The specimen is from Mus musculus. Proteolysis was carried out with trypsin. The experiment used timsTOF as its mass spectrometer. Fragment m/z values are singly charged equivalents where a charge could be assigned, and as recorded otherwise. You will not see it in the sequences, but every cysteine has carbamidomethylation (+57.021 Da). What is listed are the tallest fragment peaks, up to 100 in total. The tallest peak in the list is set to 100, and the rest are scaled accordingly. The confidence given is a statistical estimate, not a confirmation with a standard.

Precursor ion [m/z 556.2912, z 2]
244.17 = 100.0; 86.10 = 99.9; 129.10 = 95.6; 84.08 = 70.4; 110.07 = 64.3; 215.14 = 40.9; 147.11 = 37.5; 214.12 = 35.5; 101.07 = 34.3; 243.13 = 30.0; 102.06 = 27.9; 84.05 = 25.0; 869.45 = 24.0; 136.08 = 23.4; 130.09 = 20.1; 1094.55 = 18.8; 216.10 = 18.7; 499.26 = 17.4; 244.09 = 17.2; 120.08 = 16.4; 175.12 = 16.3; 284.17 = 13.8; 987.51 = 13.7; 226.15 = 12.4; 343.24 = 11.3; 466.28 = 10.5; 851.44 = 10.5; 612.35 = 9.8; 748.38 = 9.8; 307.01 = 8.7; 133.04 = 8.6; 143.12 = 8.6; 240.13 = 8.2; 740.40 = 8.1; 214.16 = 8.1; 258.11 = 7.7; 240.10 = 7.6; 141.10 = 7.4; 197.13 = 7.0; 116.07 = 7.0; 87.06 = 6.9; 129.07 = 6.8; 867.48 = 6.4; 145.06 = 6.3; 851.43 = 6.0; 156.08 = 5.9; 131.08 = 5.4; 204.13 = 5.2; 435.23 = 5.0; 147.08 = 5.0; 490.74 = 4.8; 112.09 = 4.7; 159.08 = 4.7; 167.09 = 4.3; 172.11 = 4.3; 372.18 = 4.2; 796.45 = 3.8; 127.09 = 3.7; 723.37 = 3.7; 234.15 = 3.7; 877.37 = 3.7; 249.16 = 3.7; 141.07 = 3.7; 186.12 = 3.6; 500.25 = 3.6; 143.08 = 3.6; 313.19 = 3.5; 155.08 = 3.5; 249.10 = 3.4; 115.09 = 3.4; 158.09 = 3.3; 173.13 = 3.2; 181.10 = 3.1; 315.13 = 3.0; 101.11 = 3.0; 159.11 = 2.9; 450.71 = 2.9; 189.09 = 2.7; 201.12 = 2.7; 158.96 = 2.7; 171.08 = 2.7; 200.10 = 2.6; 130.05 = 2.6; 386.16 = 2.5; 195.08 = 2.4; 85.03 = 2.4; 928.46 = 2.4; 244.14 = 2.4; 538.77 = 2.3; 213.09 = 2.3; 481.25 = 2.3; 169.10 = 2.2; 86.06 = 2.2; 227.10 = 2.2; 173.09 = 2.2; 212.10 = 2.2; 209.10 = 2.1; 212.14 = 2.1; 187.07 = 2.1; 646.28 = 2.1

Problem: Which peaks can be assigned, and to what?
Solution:
147.11 → y1 +K
284.17 → y2 +H
499.26 → y4 +SQ
612.35 → y5 +I
740.40 → y6 +Q
869.45 → y7 +E
435.23 → y7^2
243.13 → b2 +LE
372.18 → b3 +E
129.10 → y1-H2O
130.09 → y1-NH3
481.25 → y4-H2O
723.37 → y6-NH3
851.44 → y7-H2O
490.74 → y8-H2O^2
215.14 → a2
84.05 → imm. E-H2O
84.08 → imm. K-NH3
86.10 → imm. L/I
101.07 → imm. Q
101.11 → imm. K
102.06 → imm. E
110.07 → imm. H

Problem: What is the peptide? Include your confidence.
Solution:
1. LEEQISQHK: very strong, 99%

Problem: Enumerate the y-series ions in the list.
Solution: y1, y2, y4, y5, y6 and y7.

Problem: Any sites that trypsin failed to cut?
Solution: No site was missed.